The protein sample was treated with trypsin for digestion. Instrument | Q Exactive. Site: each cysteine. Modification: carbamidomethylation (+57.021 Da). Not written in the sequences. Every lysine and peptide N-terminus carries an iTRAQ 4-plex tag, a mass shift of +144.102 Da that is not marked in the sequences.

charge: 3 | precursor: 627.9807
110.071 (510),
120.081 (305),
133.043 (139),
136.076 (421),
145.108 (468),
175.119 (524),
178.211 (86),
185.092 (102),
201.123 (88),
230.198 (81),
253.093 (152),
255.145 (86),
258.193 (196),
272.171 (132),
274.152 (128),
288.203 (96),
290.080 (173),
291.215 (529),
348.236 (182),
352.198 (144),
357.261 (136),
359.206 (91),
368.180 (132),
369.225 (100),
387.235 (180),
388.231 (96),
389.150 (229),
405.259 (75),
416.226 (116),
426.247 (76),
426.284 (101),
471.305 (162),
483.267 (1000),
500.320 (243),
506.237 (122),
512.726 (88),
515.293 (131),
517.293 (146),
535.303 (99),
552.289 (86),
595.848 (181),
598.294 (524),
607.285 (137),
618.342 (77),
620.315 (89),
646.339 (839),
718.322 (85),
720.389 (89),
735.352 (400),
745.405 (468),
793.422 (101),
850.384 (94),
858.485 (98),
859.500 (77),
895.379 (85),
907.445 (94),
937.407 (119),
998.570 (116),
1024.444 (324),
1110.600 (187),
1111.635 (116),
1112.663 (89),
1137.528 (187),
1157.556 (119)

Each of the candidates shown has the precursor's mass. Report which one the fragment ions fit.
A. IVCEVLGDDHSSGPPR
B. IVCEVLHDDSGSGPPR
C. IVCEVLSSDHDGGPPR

IVCEVLSSDHDGGPPR, choice C. Series b and y, matched ions: 13 for A, 13 for B and 19 for C.

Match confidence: near certain, 99%
Fragment annotation: 110.071 (imm. H) | 133.043 (imm. C(cam)) | 145.108 (whole tag) | 175.119 (y1) | 201.123 (int(LS)) | 230.198 (a1) | 253.093 (int(DH)) | 255.145 (y2-NH3) | 258.193 (b1) | 272.171 (y2) | 290.080 (int(CE)) | 352.198 (y3-NH3) | 357.261 (b2) | 368.180 (y7(2+)) | 369.225 (y3) | 389.150 (int(VCE)) | 426.247 (y4) | 483.267 (y5) | 512.726 (y10(2+)) | 517.293 (b3) | 598.294 (y6) | 618.342 (a4) | 646.339 (b4) | 718.322 (y7-NH3) | 735.352 (y7) | 745.405 (b5) | 850.384 (y8) | 858.485 (b6) | 937.407 (y9) | 1024.444 (y10) | 1137.528 (y11)